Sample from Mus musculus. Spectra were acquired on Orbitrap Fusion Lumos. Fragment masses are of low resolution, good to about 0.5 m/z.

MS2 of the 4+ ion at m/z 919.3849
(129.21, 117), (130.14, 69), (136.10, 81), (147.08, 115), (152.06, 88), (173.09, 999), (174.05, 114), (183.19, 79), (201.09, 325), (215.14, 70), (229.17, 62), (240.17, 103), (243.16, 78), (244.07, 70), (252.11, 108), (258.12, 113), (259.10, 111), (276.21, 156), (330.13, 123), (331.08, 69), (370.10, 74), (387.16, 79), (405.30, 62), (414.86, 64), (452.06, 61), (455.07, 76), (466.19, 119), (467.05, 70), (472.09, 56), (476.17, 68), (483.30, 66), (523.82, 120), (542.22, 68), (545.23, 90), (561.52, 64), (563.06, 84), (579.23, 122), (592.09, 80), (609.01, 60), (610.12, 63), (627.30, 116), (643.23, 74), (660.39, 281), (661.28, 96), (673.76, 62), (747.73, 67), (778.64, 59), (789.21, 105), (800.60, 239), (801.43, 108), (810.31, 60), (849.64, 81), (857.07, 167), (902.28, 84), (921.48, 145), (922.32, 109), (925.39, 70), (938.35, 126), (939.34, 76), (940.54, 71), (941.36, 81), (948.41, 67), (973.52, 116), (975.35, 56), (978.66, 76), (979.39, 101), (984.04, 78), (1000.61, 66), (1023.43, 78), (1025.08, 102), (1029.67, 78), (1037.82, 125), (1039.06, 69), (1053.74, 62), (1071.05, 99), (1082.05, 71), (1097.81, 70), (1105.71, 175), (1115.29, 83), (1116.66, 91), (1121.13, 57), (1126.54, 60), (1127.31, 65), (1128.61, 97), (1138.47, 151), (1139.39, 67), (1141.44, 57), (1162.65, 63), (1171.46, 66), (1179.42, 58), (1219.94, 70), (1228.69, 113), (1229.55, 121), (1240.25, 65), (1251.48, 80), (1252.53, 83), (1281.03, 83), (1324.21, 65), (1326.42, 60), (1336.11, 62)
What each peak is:
y(1)	147.08
y(2)	276.21
y(3)	405.30
y(4)	476.17
y(5)	643.23
y(22) 2+	1326.42
b(2)	201.09
b(3)	330.13
b(7)	810.31
b(9)	1023.43
b(10)	1138.47
b(11)	1251.48
b(18) 2+	1037.82
y(2)-H2O	258.12
y(3)-H2O	387.16
y(5)-H3PO4	545.23
y(7)-H3PO4	789.21
y(9)-H3PO4	973.52
y(12)-H3PO4 2+	673.76
y(15)-H3PO4 2+	857.07
y(16)-H3PO4 2+	921.48
y(21)-H3PO4 2+	1219.94
b(5)-H2O	542.22
a(2)	173.09
b(10) M+1	1139.39
Peptide: SLEETLHNVDLS[+79.9663]SDDELPRDEEALEDS[+79.9663]AEEK
Estimated confidence: 0.50
Close rivals: SLEETLHNVDLSS[+79.9663]DDELPRDEEALEDS[+79.9663]AEEK (0.50)
Positional isomers that this scan does not fully resolve.
Protein: Caveolae-associated protein 2 (Cavin2, Q63918)
Protein's organism: Mus musculus
Precursor neutral mass: 3673.510 Da